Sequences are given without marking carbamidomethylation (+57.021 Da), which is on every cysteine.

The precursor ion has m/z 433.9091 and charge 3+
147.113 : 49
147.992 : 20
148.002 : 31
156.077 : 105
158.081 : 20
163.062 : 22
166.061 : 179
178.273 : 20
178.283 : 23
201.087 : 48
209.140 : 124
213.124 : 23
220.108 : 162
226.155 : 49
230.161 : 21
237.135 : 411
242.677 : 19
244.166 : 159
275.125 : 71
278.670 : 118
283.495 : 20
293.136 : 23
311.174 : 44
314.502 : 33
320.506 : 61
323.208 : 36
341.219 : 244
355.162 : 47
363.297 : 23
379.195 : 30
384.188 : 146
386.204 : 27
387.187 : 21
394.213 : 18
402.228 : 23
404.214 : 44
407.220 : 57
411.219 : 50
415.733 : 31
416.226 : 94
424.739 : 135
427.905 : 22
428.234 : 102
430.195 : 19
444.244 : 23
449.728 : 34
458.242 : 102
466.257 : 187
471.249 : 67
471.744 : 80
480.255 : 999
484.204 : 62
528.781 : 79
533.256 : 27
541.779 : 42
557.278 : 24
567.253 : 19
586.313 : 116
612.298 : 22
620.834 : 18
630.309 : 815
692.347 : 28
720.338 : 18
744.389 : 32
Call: RKRDSSTQPPK - high
Mods: none; Chemical formula: C53H94N20O18; Calculated monoisotopic mass: 1298.7055 Da; Precursor error: -0.0 ppm; Bond coverage: 5 of 10; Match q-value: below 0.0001; Measured neutral mass: 1298.705 Da; Order taken from the database: R1-D4, S5-T7
Peaks accounted for:
147.113 : 49 = y1
147.992 : 20 = n/a
148.002 : 31 = n/a
156.077 : 105 = n/a
158.081 : 20 = n/a
163.062 : 22 = n/a
166.061 : 179 = n/a
178.273 : 20 = n/a
178.283 : 23 = n/a
201.087 : 48 = n/a
209.140 : 124 = n/a
213.124 : 23 = n/a
220.108 : 162 = n/a
226.155 : 49 = y2-H2O
230.161 : 21 = n/a
237.135 : 411 = n/a
242.677 : 19 = n/a
244.166 : 159 = y2
275.125 : 71 = n/a
278.670 : 118 = b4++
283.495 : 20 = n/a
293.136 : 23 = n/a
311.174 : 44 = n/a
314.502 : 33 = n/a
320.506 : 61 = n/a
323.208 : 36 = y3-H2O
341.219 : 244 = y3
355.162 : 47 = n/a
363.297 : 23 = n/a
379.195 : 30 = n/a
384.188 : 146 = n/a
386.204 : 27 = n/a
387.187 : 21 = n/a
394.213 : 18 = n/a
402.228 : 23 = n/a
404.214 : 44 = n/a
407.220 : 57 = b7-H2O++
411.219 : 50 = n/a
415.733 : 31 = n/a
416.226 : 94 = b7++
424.739 : 135 = n/a
427.905 : 22 = prec-H2O+++
428.234 : 102 = prec-NH3+++
430.195 : 19 = n/a
444.244 : 23 = n/a
449.728 : 34 = n/a
458.242 : 102 = n/a
466.257 : 187 = n/a
471.249 : 67 = b8-H2O++
471.744 : 80 = b8-NH3++
480.255 : 999 = b8++
484.204 : 62 = n/a
528.781 : 79 = b9++
533.256 : 27 = n/a
541.779 : 42 = n/a
557.278 : 24 = n/a
567.253 : 19 = n/a
586.313 : 116 = n/a
612.298 : 22 = n/a
620.834 : 18 = n/a
630.309 : 815 = n/a
692.347 : 28 = n/a
720.338 : 18 = n/a
744.389 : 32 = y7

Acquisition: The study covers Homo sapiens and Mus musculus. Experimental condition: genotype: JMJD5 catalytically dead mutant. Cleavage enzyme: trypsin. For these measurements the instrument was Orbitrap Fusion Lumos and fragmentation was done by HCD.